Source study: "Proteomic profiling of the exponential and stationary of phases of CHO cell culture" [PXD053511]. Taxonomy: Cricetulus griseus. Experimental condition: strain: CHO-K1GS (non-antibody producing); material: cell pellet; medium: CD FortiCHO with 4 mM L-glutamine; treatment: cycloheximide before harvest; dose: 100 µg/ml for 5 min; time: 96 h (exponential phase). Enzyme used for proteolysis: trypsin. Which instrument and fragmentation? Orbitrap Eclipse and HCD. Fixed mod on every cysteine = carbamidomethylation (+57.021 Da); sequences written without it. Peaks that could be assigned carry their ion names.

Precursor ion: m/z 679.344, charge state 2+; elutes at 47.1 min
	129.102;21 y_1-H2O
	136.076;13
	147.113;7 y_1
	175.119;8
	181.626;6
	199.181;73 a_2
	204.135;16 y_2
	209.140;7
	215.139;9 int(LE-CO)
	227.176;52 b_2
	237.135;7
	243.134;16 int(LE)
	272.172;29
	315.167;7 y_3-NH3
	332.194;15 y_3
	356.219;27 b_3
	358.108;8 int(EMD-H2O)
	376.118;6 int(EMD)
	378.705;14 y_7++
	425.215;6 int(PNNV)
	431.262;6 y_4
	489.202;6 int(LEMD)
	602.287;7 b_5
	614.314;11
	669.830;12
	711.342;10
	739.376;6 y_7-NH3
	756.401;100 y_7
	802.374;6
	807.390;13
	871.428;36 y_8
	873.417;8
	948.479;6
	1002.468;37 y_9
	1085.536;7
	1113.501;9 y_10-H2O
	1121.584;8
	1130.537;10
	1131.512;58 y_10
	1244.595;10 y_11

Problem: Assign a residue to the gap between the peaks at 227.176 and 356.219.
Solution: Gap: 129.043 | Match: glutamate (E) | Residue mass: 129.043

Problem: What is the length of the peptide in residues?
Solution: It contains 12 residues.

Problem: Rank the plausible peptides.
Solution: ILEMDPNNVQGK (0.99)